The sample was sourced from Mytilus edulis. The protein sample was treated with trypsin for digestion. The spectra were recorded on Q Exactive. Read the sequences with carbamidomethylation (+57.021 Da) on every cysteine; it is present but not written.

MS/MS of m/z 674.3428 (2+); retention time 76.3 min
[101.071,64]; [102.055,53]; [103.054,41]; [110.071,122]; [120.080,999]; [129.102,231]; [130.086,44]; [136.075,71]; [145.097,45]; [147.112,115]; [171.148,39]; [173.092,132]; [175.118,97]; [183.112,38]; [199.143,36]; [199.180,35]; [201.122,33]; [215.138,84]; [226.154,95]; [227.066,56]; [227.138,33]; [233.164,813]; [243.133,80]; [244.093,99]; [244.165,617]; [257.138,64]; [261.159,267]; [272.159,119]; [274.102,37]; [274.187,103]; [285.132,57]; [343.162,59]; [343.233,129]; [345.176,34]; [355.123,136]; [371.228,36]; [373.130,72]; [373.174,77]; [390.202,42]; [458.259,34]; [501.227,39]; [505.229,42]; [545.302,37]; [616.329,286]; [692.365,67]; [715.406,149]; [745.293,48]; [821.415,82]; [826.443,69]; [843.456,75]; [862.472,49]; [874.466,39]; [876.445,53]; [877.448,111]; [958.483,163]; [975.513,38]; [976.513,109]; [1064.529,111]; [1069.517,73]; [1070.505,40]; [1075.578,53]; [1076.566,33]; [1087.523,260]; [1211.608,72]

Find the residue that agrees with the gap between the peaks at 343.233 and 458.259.
The gap is 115.026, which matches aspartate (D), residue mass 115.027.

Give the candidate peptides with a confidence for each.
1. FLEDQVGTDVPK	99%

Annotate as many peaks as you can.
imm(Q) = 101.071, imm(E) = 102.055, imm(F) = 120.080, y1-H2O = 129.102, y1-NH3 = 130.086, y1 = 147.112, int LE-CO = 215.138, y2-H2O = 226.154, y2-NH3 = 227.138, a2 = 233.164, int LE = 243.133, int DQ = 244.093, y2 = 244.165, b2 = 261.159, int GTD = 274.102, int DQV = 343.162, y3 = 343.233, b3 = 390.202, y4 = 458.259, b4 = 505.229, y6 = 616.329, y8 = 843.456, y9 = 958.483, y10-H2O = 1069.517, y10-NH3 = 1070.505, y10 = 1087.523

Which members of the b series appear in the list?
b2, b3 and b4.